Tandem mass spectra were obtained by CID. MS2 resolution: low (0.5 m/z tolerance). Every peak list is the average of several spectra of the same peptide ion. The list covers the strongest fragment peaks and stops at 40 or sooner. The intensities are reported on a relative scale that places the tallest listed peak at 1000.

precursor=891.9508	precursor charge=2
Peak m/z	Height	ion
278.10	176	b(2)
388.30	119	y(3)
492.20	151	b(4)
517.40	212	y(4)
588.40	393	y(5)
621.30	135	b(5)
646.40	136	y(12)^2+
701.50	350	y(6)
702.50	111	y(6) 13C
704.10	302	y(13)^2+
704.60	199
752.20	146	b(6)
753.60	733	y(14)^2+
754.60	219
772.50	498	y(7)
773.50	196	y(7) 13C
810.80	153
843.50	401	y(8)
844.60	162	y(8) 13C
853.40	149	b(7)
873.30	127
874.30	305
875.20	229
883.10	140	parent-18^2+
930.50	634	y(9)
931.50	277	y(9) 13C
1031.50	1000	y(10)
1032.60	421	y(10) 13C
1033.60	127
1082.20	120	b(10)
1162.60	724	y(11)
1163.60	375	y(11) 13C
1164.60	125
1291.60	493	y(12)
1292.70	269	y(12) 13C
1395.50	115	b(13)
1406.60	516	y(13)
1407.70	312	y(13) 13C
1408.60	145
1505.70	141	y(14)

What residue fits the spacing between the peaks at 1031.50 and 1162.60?
The step is 131.10; methionine (M) has residue mass 131.04 and matches it.

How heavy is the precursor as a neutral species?
The neutral mass is 1781.887 Da, from (m/z − 1.00728) × 2.

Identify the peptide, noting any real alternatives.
{"YNVDEMTSAALAELKK": 0.99}

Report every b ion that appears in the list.
b2, b4, b5, b6, b7, b10 and b13.

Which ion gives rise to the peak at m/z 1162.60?
At m/z 1162.60 the ion is y(11), which denotes the last 11 residues (MTSAALAELKK), charge 1+.